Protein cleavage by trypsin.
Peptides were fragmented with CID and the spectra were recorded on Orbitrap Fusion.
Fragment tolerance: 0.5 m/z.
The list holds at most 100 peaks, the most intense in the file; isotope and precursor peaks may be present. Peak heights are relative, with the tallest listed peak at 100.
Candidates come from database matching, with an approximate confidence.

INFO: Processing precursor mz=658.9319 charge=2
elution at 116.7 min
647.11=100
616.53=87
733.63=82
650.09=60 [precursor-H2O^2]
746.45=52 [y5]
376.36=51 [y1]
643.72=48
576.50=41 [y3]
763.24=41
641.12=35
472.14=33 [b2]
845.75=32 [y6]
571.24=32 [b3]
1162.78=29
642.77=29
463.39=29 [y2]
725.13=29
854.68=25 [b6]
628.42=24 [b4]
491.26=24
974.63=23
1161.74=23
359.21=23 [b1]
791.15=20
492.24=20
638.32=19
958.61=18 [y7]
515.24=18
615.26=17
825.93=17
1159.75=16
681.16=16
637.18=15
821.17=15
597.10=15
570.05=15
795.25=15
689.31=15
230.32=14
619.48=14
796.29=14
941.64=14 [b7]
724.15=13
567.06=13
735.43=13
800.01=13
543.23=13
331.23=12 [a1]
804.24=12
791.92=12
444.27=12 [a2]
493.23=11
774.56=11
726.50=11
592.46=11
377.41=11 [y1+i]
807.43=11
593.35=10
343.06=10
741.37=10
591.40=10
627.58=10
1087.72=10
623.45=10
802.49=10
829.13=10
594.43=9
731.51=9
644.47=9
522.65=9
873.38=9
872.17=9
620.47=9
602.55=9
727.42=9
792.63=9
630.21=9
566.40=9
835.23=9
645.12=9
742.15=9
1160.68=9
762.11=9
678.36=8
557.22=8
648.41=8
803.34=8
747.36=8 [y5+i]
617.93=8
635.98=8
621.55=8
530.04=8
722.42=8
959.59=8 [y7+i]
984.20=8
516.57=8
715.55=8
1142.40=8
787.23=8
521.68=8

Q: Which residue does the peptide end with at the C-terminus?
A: The residue is lysine (K).

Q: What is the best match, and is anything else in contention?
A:
#1 [TMT6plex]-ELVGLLSK[TMT6plex] (prob. 99%)

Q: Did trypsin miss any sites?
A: No missed cleavages.

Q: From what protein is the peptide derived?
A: Uncharacterized protein (PAPYR_8463, A0ABQ8UER3), residues 62 to 69.

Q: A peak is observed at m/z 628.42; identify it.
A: The ion observed at m/z 628.42 is b4. It represents the first 4 residues (ELVG), charge 1+.